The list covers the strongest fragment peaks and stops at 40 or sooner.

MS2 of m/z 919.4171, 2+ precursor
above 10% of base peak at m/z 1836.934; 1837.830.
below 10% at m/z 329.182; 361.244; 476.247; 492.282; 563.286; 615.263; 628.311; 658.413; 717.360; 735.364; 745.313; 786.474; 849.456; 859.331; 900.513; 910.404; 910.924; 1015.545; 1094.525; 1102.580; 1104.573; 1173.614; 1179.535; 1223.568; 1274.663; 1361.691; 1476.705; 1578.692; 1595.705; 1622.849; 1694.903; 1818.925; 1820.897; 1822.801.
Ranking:
1. LEEDQEDMNELMK(hib)K 35%
2. LEEDQEDMNELMKK(hib) 5%
These differ only in where the modification sits.
Peak identities (top candidate):
y2 361.244
y3 492.282
b5 615.263
b7 859.331
precursor-H2O++ 910.404
y8 1094.525
y9 1223.568
y12-NH3 1578.692
y12 1595.705
precursor 1837.830

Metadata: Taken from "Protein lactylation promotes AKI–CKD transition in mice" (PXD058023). Sample species: Mus musculus. The protease here was trypsin. The mass spectrometer was timsTOF Pro. Charge deconvolution was applied to those fragments whose charge was readable.